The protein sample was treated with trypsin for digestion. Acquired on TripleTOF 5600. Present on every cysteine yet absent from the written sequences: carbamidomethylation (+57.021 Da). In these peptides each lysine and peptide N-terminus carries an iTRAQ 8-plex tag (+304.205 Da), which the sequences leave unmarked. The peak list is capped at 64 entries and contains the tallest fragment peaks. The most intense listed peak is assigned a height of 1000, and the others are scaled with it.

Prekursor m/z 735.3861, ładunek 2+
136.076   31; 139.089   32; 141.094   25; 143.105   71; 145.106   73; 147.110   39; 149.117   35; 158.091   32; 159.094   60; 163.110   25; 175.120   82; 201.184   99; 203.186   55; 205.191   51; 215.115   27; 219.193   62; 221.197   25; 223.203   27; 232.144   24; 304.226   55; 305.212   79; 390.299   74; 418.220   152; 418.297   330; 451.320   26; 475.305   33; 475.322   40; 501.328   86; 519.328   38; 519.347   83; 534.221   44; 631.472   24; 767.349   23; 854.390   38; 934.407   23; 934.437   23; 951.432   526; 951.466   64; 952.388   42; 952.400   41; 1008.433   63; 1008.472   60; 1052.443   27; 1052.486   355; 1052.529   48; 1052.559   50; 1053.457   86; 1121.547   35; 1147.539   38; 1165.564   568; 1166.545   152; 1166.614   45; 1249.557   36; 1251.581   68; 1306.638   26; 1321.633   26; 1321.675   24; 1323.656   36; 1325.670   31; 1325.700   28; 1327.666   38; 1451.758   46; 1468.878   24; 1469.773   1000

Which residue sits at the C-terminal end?
Arginine (R).

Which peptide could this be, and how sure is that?
LTPSGYEWGR
Confidence in the match: almost certain, 99%

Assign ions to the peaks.
p at 1469.773; y8 at 951.432; y9 at 1052.486; b1 at 418.297; y3 at 418.220; b2-H2O at 501.328; b2 at 519.347; y1 at 175.120; tag ion at 305.212; a1 at 390.299; Imm-W at 159.094; b7 at 1052.559; int. PSGYE at 534.221; y7 at 854.390; y1-NH3 at 158.091; Imm-Y at 136.076; y2-NH3 at 215.115; y2 at 232.144; y8-NH3 at 934.407; y6 at 767.349

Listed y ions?
y1, y2, y3, y6, y7, y8 and y9.

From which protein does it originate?
MPN domain-containing protein (PRPF8, A0ABI8AJX8), residues 2265 to 2274.

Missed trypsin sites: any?
None present.